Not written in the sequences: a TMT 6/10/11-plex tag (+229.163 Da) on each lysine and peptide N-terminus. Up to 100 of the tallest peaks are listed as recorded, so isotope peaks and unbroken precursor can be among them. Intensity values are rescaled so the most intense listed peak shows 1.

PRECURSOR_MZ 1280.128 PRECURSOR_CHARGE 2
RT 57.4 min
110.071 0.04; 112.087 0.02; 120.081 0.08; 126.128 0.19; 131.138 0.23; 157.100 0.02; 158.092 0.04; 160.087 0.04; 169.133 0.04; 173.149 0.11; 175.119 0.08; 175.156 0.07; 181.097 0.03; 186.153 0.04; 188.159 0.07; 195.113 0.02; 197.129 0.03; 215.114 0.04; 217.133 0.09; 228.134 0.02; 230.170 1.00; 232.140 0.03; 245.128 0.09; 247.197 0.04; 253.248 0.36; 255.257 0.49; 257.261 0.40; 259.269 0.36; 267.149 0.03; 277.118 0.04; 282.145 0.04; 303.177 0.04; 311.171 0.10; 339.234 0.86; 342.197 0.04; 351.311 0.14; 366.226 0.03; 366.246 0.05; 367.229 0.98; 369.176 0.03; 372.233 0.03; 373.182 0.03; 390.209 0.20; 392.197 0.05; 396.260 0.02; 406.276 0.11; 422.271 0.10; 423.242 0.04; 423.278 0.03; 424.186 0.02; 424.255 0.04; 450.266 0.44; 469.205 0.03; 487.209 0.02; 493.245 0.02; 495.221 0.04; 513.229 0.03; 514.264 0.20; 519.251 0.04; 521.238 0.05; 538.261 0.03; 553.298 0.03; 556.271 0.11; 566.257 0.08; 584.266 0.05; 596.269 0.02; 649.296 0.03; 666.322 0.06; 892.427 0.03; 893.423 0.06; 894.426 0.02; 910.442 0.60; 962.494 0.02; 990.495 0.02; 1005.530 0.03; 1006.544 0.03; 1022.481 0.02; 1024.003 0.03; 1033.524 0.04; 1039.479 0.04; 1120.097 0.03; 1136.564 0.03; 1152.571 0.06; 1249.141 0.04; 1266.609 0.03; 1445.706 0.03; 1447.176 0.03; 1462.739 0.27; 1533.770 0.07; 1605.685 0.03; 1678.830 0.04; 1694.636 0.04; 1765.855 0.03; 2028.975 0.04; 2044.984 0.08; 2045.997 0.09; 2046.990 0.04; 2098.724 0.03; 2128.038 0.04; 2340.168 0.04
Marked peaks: 175.12 is y1+, 232.14 is y2+, 303.18 is y3+, 390.21 is y4+, 519.25 is y5+, 666.32 is y6+, 910.44 is y8+, 1039.48 is y9+, 1152.57 is y10+, 1266.61 is y11+, 1462.74 is y13+, 1533.77 is y14+, 367.23 is b1+, 514.26 is b2+, 158.09 is y1-NH3+, 215.11 is y2-NH3+, 373.18 is y4-NH3+, 649.30 is y6-NH3+, 892.43 is y8-H2O+, 893.42 is y8-NH3+, 1445.71 is y13-NH3+, 2028.98 is y20-NH3+, 450.27 is b2-CH4SO+, 962.49 is b8-CH4SO+, 1033.52 is b9-CH4SO+, 339.23 is a1+, 169.13 is internal-PV-CO, 195.11 is internal-PP, 197.13 is internal-PV, 217.13 is internal-PF-CO, 228.13 is internal-NL, 245.13 is internal-PF, 277.12 is internal-FE, 282.15 is internal-PPS, 311.17 is internal-PVN, 369.18 is internal-PPSS, 392.20 is internal-PFF, 424.19 is internal-FFE, 424.26 is internal-PVNL, 513.23 is internal-PPSSGS, 521.24 is internal-EPFF, 553.30 is internal-PVNLE, 110.07 is imm H, 112.09 is imm R-NH3, 120.08 is imm F, 230.17 is whole tag, 126.13 is reporter, 131.14 is reporter, 894.43 is y8-NH3+ 13C
ID: HM[Oxidation]PPSSGSAPVNLEPFFESAGR
Match probability: 0.99
Calculated monoisotopic mass: 2558.2427 Da
Bonds covered: 14 of 21
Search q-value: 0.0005
Protein match: p54 protein (p54, O49927)
Position in protein: 205-226
Species: Pisum sativum
Precursor neutral mass: 2558.241 Da
Cleavage: one end was not made by the enzyme
Residues whose order the peaks leave open: P3-S8, P10-V11, P15-F16

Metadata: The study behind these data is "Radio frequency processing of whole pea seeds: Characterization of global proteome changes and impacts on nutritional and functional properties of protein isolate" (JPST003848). Sample organism: Lathyrus oleraceus subsp. oleraceus. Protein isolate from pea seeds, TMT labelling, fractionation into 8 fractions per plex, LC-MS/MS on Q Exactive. Enzyme: trypsin. Which instrument? Q Exactive.